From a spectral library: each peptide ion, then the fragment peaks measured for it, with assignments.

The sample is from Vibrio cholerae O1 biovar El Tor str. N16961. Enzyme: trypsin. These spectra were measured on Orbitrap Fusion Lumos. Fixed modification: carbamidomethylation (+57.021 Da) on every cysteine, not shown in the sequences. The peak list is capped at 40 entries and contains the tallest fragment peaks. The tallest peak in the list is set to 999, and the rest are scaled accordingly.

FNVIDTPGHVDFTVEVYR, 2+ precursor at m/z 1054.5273
1) <peak mz="110.071" i="145"/> H immonium
2) <peak mz="120.081" i="155"/> F immonium
3) <peak mz="129.102" i="109"/>
4) <peak mz="159.092" i="591"/>
5) <peak mz="170.060" i="177"/>
6) <peak mz="175.118" i="144"/> y(1)
7) <peak mz="204.113" i="244"/>
8) <peak mz="212.103" i="100"/>
9) <peak mz="262.118" i="854"/> b(2)
10) <peak mz="282.120" i="536"/>
11) <peak mz="298.119" i="424"/>
12) <peak mz="315.145" i="679"/>
13) <peak mz="328.186" i="136"/> internal-VID
14) <peak mz="343.162" i="130"/>
15) <peak mz="358.208" i="510"/>
16) <peak mz="361.187" i="417"/> b(3)
17) <peak mz="395.204" i="100"/>
18) <peak mz="469.239" i="190"/>
19) <peak mz="487.257" i="156"/>
20) <peak mz="495.189" i="116"/>
21) <peak mz="512.216" i="145"/>
22) <peak mz="529.241" i="205"/>
23) <peak mz="642.325" i="129"/>
24) <peak mz="703.323" i="185"/>
25) <peak mz="709.855" i="242"/> y(12) 2+
26) <peak mz="760.383" i="173"/> y(13) 2+
27) <peak mz="850.394" i="123"/>
28) <peak mz="913.479" i="348"/> y(7)
29) <peak mz="937.427" i="221"/>
30) <peak mz="1008.464" i="192"/>
31) <peak mz="1028.505" i="343"/> y(8)
32) <peak mz="1112.594" i="101"/>
33) <peak mz="1127.574" i="314"/> y(9)
34) <peak mz="1321.648" i="113"/> y(11)
35) <peak mz="1353.567" i="599"/>
36) <peak mz="1418.706" i="999"/> y(12)
37) <peak mz="1466.665" i="360"/>
38) <peak mz="1519.753" i="158"/> y(13)
39) <peak mz="1634.791" i="210"/> y(14)
40) <peak mz="1713.855" i="134"/>
Certainty: 99%

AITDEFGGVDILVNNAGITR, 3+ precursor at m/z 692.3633
1) <peak mz="120.081" i="99"/> F immonium
2) <peak mz="129.103" i="64"/>
3) <peak mz="136.076" i="72"/>
4) <peak mz="157.134" i="408"/> a(2)
5) <peak mz="175.119" i="120"/> y(1)
6) <peak mz="185.129" i="170"/> b(2)
7) <peak mz="201.123" i="98"/>
8) <peak mz="217.082" i="91"/> internal-TD
9) <peak mz="219.113" i="76"/>
10) <peak mz="276.167" i="114"/> y(2)
11) <peak mz="329.146" i="74"/> internal-GGVD
12) <peak mz="346.125" i="106"/> internal-TDE
13) <peak mz="446.273" i="334"/> y(4)
14) <peak mz="476.215" i="96"/>
15) <peak mz="517.311" i="218"/> y(5)
16) <peak mz="526.810" i="114"/> y(10)-H2O 2+
17) <peak mz="530.247" i="77"/> b(5)
18) <peak mz="631.353" i="259"/> y(6)
19) <peak mz="632.365" i="65"/>
20) <peak mz="677.317" i="77"/> b(6)
21) <peak mz="726.394" i="65"/>
22) <peak mz="728.370" i="145"/> y(7)-NH3
23) <peak mz="745.396" i="999"/> y(7)
24) <peak mz="756.361" i="71"/>
25) <peak mz="791.360" i="71"/> b(8)
26) <peak mz="821.332" i="86"/>
27) <peak mz="827.432" i="132"/> y(8)-NH3
28) <peak mz="841.421" i="104"/>
29) <peak mz="844.465" i="837"/> y(8)
30) <peak mz="855.435" i="64"/>
31) <peak mz="890.428" i="86"/> b(9)
32) <peak mz="940.526" i="89"/> y(9)-NH3
33) <peak mz="956.443" i="193"/>
34) <peak mz="957.557" i="343"/> y(9)
35) <peak mz="987.443" i="79"/> b(10)-H2O
36) <peak mz="1005.454" i="296"/> b(10)
37) <peak mz="1039.641" i="115"/>
38) <peak mz="1052.613" i="141"/> y(10)-H2O
39) <peak mz="1118.542" i="121"/> b(11)
40) <peak mz="1185.657" i="145"/> y(11)
Certainty: 99%